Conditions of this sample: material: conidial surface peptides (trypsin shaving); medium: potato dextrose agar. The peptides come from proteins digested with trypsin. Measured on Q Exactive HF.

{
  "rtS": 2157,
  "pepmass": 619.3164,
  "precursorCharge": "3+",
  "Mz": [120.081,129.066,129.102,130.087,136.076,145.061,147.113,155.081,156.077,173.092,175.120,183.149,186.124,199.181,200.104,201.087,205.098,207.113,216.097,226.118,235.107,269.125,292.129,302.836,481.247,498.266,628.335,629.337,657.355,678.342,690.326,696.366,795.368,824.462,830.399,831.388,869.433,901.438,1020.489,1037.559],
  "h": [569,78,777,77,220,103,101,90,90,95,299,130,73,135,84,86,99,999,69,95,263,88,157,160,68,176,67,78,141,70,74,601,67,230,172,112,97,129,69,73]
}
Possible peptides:
- SFGSPGGGATNVKPTPPER, fairly high, 90%
Modified residues: none; Precursor mass error: +2.7 ppm
What each peak is:
120.081: imm. F
129.066: int GA
145.061: int GS
155.081: int PG
173.092: int AT
175.120: y1
205.098: int FG
207.113: a2
216.097: int TN
235.107: b2
269.125: int PGGG
292.129: b3
498.266: y4
696.366: y6
824.462: y7
1037.559: y9